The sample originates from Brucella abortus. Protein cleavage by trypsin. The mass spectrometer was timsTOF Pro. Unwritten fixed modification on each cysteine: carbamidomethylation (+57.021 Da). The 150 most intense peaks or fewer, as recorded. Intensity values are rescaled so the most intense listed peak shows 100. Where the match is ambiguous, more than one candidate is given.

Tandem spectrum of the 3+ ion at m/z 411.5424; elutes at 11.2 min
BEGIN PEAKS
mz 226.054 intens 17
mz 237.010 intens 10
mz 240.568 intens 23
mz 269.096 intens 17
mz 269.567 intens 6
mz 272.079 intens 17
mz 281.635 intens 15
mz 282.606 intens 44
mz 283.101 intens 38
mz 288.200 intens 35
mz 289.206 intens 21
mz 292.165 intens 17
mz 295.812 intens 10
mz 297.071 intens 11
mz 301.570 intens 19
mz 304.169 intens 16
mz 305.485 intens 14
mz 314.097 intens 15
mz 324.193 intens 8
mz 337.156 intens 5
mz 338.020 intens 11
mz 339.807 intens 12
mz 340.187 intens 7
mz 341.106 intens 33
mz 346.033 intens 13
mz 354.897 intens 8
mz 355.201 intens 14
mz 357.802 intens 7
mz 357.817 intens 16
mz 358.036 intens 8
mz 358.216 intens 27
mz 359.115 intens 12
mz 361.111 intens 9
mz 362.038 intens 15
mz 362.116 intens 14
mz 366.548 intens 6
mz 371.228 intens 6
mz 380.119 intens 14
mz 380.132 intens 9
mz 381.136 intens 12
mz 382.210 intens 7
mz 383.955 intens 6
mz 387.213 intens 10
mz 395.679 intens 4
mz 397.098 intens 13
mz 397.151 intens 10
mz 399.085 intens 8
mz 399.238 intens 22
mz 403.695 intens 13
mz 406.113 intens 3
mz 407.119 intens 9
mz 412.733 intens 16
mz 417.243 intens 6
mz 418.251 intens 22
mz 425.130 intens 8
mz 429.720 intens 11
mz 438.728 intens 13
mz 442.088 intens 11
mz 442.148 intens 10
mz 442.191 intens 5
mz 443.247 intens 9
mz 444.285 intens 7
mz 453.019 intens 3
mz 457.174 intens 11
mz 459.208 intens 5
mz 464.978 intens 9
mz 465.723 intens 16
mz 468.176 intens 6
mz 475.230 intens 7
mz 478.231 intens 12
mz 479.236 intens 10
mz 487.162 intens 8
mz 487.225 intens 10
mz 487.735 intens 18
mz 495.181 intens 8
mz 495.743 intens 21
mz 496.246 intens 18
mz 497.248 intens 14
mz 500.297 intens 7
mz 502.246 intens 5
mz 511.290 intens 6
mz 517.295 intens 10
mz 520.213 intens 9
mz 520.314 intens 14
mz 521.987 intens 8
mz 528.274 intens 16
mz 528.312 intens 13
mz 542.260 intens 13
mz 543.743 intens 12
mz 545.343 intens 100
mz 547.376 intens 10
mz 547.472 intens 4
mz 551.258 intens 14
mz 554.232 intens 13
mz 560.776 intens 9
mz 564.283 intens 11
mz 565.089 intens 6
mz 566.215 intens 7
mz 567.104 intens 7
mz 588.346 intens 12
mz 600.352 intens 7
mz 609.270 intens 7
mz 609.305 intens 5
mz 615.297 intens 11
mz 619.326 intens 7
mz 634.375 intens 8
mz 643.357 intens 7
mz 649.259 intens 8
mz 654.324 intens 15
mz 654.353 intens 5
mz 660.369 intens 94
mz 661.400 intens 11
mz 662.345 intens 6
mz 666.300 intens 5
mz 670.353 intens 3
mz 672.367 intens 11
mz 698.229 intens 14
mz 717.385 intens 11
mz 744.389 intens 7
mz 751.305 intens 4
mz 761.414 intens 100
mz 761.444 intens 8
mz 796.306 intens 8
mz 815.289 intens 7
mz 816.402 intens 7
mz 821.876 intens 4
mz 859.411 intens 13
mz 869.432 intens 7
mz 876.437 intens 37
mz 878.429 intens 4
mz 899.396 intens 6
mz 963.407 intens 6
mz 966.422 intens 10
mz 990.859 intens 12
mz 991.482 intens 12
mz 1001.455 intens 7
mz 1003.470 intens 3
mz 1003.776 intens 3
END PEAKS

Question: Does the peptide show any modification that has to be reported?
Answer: The answer is no.

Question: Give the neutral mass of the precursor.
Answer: With 1.00728 as the proton mass, (m/z − 1.00728) × 3 = 1231.605 Da.

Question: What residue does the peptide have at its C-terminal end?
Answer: Residue: arginine (R).

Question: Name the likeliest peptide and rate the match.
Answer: IENDTDKELR
P(correct): 0.99

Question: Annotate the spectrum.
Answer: 288.200 y2 +LR, 417.243 y3 +E, 545.343 y4 +K, 660.369 y5 +D, 761.414 y6 +T, 876.437 y7 +D, 438.728 y7(2+), 495.743 y8(2+) +N, 399.238 y3-H2O, 528.312 y4-NH3, 744.389 y6-NH3, 859.411 y7-NH3, 429.720 y7-H2O(2+), 487.225 y8-NH3(2+), 551.258 y9-H2O(2+), 371.228 internal KEL, 496.246 y8(2+) M+1